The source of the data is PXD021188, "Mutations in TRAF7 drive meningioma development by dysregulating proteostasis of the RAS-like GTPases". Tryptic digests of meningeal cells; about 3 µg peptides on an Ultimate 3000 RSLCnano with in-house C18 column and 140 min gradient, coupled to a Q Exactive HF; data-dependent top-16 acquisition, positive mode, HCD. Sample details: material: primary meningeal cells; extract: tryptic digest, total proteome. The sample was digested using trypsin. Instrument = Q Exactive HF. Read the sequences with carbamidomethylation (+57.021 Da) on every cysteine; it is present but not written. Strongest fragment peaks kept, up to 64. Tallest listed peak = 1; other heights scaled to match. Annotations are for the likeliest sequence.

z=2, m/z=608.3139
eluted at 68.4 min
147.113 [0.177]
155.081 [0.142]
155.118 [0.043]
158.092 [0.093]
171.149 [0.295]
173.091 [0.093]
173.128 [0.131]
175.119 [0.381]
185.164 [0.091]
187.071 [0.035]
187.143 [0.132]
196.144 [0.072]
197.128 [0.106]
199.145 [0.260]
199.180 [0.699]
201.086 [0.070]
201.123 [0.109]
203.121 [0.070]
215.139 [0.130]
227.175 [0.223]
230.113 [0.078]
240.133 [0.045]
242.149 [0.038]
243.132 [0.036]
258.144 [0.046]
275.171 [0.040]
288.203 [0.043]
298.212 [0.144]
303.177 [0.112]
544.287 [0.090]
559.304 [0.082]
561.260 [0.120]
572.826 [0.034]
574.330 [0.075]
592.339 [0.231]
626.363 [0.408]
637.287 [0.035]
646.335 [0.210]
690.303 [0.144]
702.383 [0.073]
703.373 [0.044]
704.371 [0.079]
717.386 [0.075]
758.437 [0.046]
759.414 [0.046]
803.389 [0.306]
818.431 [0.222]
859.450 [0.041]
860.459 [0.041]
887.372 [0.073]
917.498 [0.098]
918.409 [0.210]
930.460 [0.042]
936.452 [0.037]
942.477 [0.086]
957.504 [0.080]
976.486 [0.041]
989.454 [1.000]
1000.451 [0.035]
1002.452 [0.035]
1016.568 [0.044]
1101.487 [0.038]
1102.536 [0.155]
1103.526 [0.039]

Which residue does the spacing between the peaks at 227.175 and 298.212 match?
Taking the difference yields 71.037, in agreement with alanine (A), residue mass 71.037.

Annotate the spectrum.
158.092 (y1-NH3), 175.119 (y1), 187.071 (internal-AD), 199.180 (a2), 215.139 (internal-LE-CO), 227.175 (b2), 243.132 (internal-LE), 298.212 (b3), 303.177 (y2), 561.260 (y4), 690.303 (y5), 803.389 (y6), 918.409 (y7), 989.454 (y8), 1102.536 (y9)

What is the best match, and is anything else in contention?
IIADLEEEQR
ID confidence: secure, 99%

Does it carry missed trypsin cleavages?
No missed sites.

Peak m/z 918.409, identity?
For m/z 918.409, the assignment is y7: the last 7 residues (DLEEEQR), charge 1+.